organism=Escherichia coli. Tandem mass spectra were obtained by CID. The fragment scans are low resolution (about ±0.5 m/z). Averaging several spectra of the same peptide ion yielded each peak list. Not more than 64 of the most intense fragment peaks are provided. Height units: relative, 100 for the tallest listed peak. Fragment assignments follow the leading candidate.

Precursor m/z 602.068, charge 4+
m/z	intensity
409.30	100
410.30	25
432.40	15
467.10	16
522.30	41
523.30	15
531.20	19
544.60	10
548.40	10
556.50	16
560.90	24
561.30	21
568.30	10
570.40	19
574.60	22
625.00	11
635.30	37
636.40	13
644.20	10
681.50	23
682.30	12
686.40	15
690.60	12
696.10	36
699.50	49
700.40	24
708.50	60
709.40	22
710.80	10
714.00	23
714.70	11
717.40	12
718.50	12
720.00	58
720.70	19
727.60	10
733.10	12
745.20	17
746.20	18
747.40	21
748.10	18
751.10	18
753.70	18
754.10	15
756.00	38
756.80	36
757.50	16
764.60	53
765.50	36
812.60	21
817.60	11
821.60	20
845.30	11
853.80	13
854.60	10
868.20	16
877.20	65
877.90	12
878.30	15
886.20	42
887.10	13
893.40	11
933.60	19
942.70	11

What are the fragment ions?
409.30 [y3]; 410.30 [y3 13C]; 522.30 [y4]; 523.30 [y4 13C]; 625.00 [y10²⁺]; 635.30 [y5]; 636.40 [y5 13C]; 681.50 [y11²⁺]; 699.50 [b12-H2O²⁺]; 708.50 [b12²⁺]; 720.00 [y18³⁺]; 756.00 [b13-H2O²⁺]; 764.60 [y6]; 821.60 [b14²⁺]; 886.20 [b15²⁺]; 942.70 [b16²⁺]

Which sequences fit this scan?
1. M[Oxidation]TTNTHTLQIEEILELLPHR: high, 99%

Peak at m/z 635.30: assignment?
The annotation at m/z 635.30 is y5, which stands for the last 5 residues (LLPHR), charge 1+.

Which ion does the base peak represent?
mz=409.30; ion=y3; description=the last 3 residues (PHR), charge 1+